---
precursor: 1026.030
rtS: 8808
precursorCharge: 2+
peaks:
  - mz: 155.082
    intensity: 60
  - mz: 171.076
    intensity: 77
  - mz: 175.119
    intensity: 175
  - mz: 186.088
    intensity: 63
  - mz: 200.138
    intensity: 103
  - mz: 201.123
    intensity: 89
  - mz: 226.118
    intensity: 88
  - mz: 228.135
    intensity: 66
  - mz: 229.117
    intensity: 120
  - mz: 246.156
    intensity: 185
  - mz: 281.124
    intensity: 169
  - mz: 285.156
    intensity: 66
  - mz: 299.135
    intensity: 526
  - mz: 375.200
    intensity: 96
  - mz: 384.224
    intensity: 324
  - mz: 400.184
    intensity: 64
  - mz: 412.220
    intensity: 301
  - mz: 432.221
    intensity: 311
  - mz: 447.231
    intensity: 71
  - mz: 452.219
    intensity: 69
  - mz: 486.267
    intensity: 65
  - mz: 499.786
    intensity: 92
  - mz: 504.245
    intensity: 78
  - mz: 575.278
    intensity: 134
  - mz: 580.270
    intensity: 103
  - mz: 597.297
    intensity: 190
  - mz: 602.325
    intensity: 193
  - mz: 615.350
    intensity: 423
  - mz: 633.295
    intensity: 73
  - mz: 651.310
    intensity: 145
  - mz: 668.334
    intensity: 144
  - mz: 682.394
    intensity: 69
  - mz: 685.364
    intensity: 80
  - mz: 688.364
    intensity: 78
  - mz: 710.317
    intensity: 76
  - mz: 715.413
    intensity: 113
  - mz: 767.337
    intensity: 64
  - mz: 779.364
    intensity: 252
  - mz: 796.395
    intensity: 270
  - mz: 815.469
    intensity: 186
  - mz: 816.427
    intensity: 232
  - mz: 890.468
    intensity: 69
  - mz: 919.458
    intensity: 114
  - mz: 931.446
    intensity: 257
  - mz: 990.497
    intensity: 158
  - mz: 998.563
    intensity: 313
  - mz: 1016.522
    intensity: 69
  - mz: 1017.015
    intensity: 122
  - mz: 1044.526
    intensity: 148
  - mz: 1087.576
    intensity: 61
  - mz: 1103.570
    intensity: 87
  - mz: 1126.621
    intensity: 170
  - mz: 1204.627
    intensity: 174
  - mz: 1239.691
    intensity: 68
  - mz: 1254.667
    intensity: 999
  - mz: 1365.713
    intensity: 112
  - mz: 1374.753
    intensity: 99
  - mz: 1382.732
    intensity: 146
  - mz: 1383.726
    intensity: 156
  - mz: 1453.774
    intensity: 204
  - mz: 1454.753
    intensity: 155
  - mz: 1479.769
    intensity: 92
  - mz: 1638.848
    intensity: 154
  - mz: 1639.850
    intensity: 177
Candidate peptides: {"PSNIGQAQPIIDQLAEEAR selected as M+1": "fairly high"}
Theoretical neutral mass: 2049.0491 Da
Intensity explained: 65%
Cleavages seen: 14 of 18
Residues the ladder does not order: P1-N3, G5-Q6, P9-I10
Annotated peaks: 175.119 y1, 186.088 GQ internal, 200.138 NI-CO internal, 201.123 ID-CO internal, 226.118 QP internal, 228.135 NI internal, 229.117 ID internal, 246.156 y2, 281.124 b3-H2O, 285.156 NIG internal, 299.135 b3, 375.200 y3, 384.224 a4, 412.220 b4, 452.219 b5-NH3, 504.245 y4, 575.278 y5, 580.270 b6-NH3, 597.297 b6, 651.310 b7-NH3, 668.334 b7, 688.364 y6, 779.364 b8-NH3, 796.395 b8, 816.427 y7, 931.446 y8, 1016.522 parent-H2O²⁺, 1017.015 parent-NH3²⁺, 1044.526 y9, 1254.667 y11, 1365.713 y12-NH3, 1382.732 y12, 1383.726 y12 13C, 1453.774 y13, 1638.848 y15, 1639.850 y15 13C

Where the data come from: The sample was obtained from Homo sapiens. The sample: material: prostate tissue, FFPE radical prostatectomy; method: Super-SILAC spike-in standard, Q Exactive; extract: whole cell protein extract, FASP digest, SAX fractionation. Protein digestion was performed with trypsin. The fragmentation method was HCD.